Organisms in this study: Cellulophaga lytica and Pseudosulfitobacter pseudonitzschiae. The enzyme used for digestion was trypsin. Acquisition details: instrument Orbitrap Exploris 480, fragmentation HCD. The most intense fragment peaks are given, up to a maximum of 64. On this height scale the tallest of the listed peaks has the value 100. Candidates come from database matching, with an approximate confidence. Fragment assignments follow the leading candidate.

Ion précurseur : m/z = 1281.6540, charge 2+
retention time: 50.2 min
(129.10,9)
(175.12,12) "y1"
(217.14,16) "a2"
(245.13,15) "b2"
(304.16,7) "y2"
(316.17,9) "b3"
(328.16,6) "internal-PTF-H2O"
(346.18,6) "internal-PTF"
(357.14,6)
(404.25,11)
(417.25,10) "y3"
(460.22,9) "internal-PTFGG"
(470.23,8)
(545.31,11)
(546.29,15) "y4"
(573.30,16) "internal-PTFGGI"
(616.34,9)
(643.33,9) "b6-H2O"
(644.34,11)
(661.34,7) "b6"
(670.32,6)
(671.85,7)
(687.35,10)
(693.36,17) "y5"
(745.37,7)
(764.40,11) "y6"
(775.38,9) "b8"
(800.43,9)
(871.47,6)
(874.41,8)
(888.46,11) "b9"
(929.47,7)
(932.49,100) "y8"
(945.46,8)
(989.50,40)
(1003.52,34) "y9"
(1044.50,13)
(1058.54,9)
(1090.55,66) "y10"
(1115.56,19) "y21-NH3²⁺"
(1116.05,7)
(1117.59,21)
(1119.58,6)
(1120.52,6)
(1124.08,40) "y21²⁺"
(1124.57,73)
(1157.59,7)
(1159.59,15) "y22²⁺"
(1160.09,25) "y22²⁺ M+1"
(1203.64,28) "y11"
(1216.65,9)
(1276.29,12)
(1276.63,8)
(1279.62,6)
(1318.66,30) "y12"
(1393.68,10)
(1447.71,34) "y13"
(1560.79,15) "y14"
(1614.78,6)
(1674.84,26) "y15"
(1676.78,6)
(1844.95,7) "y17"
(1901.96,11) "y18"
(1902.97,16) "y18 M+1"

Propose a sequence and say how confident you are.
MIAPTFGGINLEDISAPAAFEIER
Confidence: 99%
Runners-up: none

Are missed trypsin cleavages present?
None present.

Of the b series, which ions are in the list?
b2, b3, b6, b8 and b9.